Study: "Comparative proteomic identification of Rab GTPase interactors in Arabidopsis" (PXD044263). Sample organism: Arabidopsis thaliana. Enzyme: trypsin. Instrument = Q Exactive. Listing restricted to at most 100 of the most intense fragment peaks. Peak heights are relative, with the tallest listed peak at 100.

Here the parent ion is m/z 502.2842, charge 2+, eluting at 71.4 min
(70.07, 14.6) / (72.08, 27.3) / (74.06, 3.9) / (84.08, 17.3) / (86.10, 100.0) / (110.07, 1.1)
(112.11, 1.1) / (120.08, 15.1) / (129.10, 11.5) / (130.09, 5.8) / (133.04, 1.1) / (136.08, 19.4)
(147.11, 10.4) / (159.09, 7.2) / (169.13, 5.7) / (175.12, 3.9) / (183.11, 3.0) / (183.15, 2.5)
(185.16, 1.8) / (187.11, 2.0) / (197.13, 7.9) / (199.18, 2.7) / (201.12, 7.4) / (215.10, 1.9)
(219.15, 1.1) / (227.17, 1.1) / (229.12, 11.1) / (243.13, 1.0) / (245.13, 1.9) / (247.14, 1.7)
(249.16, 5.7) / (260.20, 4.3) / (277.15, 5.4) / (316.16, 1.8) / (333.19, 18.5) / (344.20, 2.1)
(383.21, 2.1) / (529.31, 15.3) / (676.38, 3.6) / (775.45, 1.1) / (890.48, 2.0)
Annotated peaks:
m/z 70.07: immonium P
m/z 72.08: immonium V
m/z 84.08: immonium K-17
m/z 86.10: immonium L/I
m/z 120.08: immonium F
m/z 129.10: y1-18
m/z 130.09: y1-17
m/z 147.11: y1
m/z 159.09: immonium W
m/z 169.13: PV-28 internal
m/z 187.11: DV-28 internal
m/z 197.13: PV internal
m/z 201.12: a2
m/z 215.10: DV internal
m/z 219.15: VF-28 internal
m/z 229.12: b2
m/z 245.13: FP internal
m/z 247.14: VF internal
m/z 316.16: y2-17
m/z 333.19: y2
m/z 383.21: PVW internal
m/z 529.31: y4
m/z 676.38: y5
m/z 775.45: y6
m/z 890.48: y7
What it could be:
1) IDVFPVWK: very high
PTMs: none | Elemental formula: C51H74N10O11 | Calculated monoisotopic mass: 1002.5539 Da | Explained intensity: 83% | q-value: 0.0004 | Observed mass: 1002.554 Da | Residues whose order the peaks leave open: P5-V6